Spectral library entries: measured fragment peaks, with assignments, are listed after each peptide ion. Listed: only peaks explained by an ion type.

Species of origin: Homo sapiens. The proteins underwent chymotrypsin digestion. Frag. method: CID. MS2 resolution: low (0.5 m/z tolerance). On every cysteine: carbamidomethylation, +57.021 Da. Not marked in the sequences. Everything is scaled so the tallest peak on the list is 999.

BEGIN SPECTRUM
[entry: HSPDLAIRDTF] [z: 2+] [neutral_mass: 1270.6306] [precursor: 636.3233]
197.1   35 "a2"
225.1   69 "b2"
567.8   28 "y10++"
627.5   999 "parent-H2O++"
722.4   25 "y6"
835.4   69 "y7"
1047.5   324 "y9"
1048.6   131 "y9 13C"
1134.7   41 "y10"
END SPECTRUM
Estimated confidence: 99%

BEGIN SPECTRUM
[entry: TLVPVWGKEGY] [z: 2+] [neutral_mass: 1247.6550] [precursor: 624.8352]
187.2   76 "a2"
215.1   145 "b2"
314.2   167 "b3"
468.3   193 "y8++"
510.4   25 "b5"
518.0   160 "y9++"
553.3   53 "y5"
696.5   47 "b6"
739.4   72 "y6"
740.4   25 "y6 13C"
935.5   999 "y8"
936.4   323 "y8 13C"
1010.6   19 "b9"
1034.5   65 "y9"
1035.5   26 "y9 13C"
1067.6   23 "b10"
END SPECTRUM
Estimated confidence: 99%

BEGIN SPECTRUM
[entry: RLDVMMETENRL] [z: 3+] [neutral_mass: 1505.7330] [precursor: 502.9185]
316.8   95 "y5++"
381.4   61 "y6++"
402.3   140 "y3"
438.1   390 "b7++"
446.8   89 "y7++"
459.3   213 "b11+++"
479.8   44 "b8-H2O++"
484.4   124 "b4"
488.9   255 "b8++"
497.1   999 "parent-H2O+++"
531.3   155 "y4"
544.4   118 "b9-H2O++"
615.3   368 "b5"
616.3   72 "b5 13C"
632.4   206 "y5"
633.3   45 "y5 13C"
688.3   294 "b11++"
743.3   119 "y6-H2O"
746.4   120 "b6"
761.3   86 "y6"
874.4   49 "y7-H2O"
875.4   98 "b7"
END SPECTRUM
Estimated confidence: 99%

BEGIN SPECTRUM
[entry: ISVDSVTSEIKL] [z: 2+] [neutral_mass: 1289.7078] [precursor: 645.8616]
260.2   514 "y2"
373.3   140 "y3"
415.2   172 "b4"
502.3   174 "b5 or y4"
545.9   223 "y10++"
571.3   247 "y5-H2O"
580.6   315 "b11++ or y11-H2O++"
583.3   228 "b6-H2O"
589.4   395 "y5"
601.2   228 "b6"
637.1   912 "parent-H2O++"
684.4   138 "b7-H2O"
690.4   602 "y6"
691.4   141 "y6 13C"
789.4   248 "y7 or b8"
876.5   427 "y8"
877.5   179 "y8 13C"
900.4   249 "b9-H2O"
918.4   158 "b9"
991.5   628 "y9"
992.5   167 "y9 13C"
1013.5   715 "b10-H2O"
1014.5   195 "b10-H2O 13C"
1031.5   999 "b10"
1032.5   215 "b10 13C"
1090.6   556 "y10"
1091.6   231 "y10 13C"
1177.6   195 "y11"
END SPECTRUM
Estimated confidence: 99%